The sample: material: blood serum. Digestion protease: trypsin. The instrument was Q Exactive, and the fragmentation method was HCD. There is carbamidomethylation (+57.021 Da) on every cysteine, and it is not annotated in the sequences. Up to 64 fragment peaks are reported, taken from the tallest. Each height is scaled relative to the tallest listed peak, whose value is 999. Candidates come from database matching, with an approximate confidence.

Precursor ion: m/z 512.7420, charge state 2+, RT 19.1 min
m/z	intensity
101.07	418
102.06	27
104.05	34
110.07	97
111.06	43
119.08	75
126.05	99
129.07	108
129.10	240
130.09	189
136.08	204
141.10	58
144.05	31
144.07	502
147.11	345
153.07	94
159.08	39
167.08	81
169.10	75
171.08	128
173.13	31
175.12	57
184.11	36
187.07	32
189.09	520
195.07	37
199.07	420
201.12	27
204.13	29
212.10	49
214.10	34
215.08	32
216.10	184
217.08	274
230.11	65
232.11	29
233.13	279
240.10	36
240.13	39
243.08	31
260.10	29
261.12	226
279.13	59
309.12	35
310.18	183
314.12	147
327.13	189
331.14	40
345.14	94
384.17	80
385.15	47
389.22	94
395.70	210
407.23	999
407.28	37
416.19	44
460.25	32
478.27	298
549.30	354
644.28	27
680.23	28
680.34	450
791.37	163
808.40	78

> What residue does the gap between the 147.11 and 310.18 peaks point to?
gap=163.07; residue=tyrosine (Y); residue mass=163.06

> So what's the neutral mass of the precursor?
1023.469 Da, obtained as 2 × (m/z − 1.00728).

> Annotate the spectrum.
- 147.11: y1
- 310.18: y2
- 407.23: y3
- 478.27: y4
- 549.30: y5
- 680.34: y6
- 808.40: y7
- 217.08: b2
- 345.14: b3
- 129.10: y1-H2O
- 130.09: y1-NH3
- 389.22: y3-H2O
- 460.25: y4-H2O
- 791.37: y7-NH3
- 199.07: b2-H2O
- 327.13: b3-H2O
- 189.09: a2
- 141.10: internal AP-CO
- 169.10: internal AP
- 212.10: internal TQ-H2O
- 230.11: internal TQ
- 232.11: internal QM-CO
- 233.13: internal PY-CO
- 240.13: internal AAP
- 260.10: internal QM
- 261.12: internal PY
- 331.14: internal QMA
- 101.07: immonium Q
- 104.05: immonium M
- 136.08: immonium Y

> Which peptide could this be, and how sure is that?
DTQMAAPYK
P(correct): 99%